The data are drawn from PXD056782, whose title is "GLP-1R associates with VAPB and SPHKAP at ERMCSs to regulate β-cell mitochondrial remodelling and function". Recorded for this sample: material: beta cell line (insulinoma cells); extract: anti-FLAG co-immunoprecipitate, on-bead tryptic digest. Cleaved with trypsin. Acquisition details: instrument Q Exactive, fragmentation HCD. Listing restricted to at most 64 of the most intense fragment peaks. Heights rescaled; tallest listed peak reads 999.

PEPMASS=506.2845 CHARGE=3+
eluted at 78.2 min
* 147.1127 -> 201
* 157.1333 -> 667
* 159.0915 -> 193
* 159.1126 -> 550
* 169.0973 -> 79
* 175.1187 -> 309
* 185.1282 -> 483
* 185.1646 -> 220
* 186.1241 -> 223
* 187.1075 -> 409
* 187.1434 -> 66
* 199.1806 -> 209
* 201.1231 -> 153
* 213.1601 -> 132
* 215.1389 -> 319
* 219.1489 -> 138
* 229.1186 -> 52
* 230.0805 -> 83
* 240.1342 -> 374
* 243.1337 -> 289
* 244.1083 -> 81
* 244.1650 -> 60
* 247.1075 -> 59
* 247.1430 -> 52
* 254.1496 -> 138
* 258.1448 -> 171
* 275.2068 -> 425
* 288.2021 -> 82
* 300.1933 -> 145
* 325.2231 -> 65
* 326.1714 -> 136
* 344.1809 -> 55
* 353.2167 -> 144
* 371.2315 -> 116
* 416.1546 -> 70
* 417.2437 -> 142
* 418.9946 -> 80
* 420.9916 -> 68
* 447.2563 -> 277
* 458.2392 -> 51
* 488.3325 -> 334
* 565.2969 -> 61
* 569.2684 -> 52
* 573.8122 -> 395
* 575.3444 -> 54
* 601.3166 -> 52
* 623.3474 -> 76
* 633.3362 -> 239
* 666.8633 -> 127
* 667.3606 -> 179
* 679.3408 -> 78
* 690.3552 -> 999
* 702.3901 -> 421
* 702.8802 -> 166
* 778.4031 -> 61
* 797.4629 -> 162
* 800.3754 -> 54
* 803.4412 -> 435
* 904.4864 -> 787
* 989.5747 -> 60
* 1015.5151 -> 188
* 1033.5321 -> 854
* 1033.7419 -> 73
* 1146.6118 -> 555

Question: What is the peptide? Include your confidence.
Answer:
#1 IASVIETLGWGDKK [very high]

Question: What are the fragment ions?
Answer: y1+ 147.1127; a2+ 157.1333; imm. W 159.0915; b2+ 185.1282; internal-VI-CO 185.1646; y3-NH3++ 187.1075; internal-TL-CO 187.1434; internal-VI 213.1601; internal-TL 215.1389; internal-ASV-H2O 240.1342; internal-IE 243.1337; internal-GW 244.1083; a3+ 244.1650; b3-H2O+ 254.1496; internal-ASV 258.1448; y2+ 275.2068; internal-SVI 300.1933; internal-IET-H2O 326.1714; internal-IET 344.1809; b4-H2O+ 353.2167; b4+ 371.2315; internal-GWGD 416.1546; y4+ 447.2563; internal-TLGW 458.2392; y10-NH3++ 565.2969; y10++ 573.8122; y11++ 623.3474; y5+ 633.3362; y12++ 666.8633; y12++ isotope 667.3606; y6+ 690.3552; y13++ 702.3901; y7+ 803.4412; y8+ 904.4864; y9-H2O+ 1015.5151; y9+ 1033.5321; y10+ 1146.6118